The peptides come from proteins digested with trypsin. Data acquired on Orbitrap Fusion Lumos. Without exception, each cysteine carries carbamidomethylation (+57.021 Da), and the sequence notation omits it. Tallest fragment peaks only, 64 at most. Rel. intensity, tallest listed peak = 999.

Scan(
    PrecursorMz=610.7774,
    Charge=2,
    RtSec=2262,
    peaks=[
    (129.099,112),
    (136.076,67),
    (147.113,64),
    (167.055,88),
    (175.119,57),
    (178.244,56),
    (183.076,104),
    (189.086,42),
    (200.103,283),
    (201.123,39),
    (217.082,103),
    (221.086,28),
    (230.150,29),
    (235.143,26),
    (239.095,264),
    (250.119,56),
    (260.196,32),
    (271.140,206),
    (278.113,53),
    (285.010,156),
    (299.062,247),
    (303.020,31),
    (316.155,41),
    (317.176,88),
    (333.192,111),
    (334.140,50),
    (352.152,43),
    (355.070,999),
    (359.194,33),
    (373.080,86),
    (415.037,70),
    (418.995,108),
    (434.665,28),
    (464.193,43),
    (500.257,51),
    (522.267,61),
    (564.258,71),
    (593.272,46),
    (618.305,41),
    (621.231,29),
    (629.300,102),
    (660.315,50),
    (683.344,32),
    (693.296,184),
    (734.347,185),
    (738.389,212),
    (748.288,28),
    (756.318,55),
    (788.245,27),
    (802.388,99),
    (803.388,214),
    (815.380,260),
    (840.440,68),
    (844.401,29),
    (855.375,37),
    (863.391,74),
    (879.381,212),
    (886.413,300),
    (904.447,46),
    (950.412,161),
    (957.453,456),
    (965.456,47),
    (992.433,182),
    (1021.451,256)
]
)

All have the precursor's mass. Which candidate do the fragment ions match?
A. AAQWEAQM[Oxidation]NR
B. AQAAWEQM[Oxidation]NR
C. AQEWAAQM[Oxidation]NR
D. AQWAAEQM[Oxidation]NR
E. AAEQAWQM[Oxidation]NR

Candidate B: AQAAWEQM[Oxidation]NR.

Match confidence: confident, 99%
Fragment annotation:
| m/z | ion |
|---|---|
| 957.453 | y8-CH4SO |
| 886.413 | y7-CH4SO |
| 200.103 | b2 |
| 815.380 | y6-CH4SO |
| 1021.451 | y8 |
| 879.381 | y6 |
| 271.140 | b3 |
| 693.296 | y5 |
| 950.412 | y7 |
| 183.076 | b2-NH3 |
| 629.300 | y5-CH4SO |
| 564.258 | y4 |
| 175.119 | y1 |
| 500.257 | y4-CH4SO |
Looks chimeric with: TKEEPDAEFR, charge 2, m/z 611.29; its peaks: b2 230.150, b3 359.194, y4 522.267, y6 734.347, y7 863.391, y8 992.433